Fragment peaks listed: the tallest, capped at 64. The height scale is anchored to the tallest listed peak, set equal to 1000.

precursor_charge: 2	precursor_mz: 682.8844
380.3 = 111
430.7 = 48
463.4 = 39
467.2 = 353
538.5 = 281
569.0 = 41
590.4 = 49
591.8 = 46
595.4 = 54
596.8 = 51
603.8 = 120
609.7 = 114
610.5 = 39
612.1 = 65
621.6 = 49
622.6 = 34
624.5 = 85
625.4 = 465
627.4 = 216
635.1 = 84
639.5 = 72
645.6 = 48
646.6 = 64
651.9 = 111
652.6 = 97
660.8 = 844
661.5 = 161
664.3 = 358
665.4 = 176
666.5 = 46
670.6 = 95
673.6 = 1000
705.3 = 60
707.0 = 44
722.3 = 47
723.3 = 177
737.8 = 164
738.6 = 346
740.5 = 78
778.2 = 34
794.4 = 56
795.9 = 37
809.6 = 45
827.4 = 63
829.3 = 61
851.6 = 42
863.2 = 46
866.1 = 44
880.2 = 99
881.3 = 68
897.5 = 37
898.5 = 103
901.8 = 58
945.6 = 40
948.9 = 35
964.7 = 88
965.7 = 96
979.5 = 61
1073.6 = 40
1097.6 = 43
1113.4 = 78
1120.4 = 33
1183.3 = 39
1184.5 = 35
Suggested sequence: ASLQNLLSASQAR[+6.0201]
Probability: 99%
Lower-ranked matches: -
Modifications: a heavy SILAC label on R13 | Formula: C50[13C]6H99N19O20 | Calculated monoisotopic mass: 1363.7515 Da | Matched intensity: 44% | Bond coverage: 8 of 12 | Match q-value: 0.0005 | Organism: Mus musculus | Neutral mass: 1363.754 Da | Residues whose order the peaks leave open: A1-S2, L3-Q4, Q11-R13
Fragment matches: 673.6 [p-H2O++] | 625.4 [y6] | 467.2 [y4] | 738.6 [y7] | 538.5 [y5] | 627.4 [b6] | 603.8 [y11++] | 380.3 [y3] | 898.5 [b9] | 965.7 [y9] | 740.5 [b7] | 827.4 [b8] | 722.3 [b7-H2O] | 809.6 [b8-H2O] | 851.6 [y8]

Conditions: The sample was sourced from Mus musculus. Recorded for this sample: strain: TtT/GF; material: cultured cells; silac mix: vehicle (light) and TGFβ (heavy); fraction: fraction 24. Peptides were generated by digestion with trypsin. Tandem mass spectra were obtained on LTQ Orbitrap. Low-resolution MS/MS; allow 0.5 m/z on fragment masses.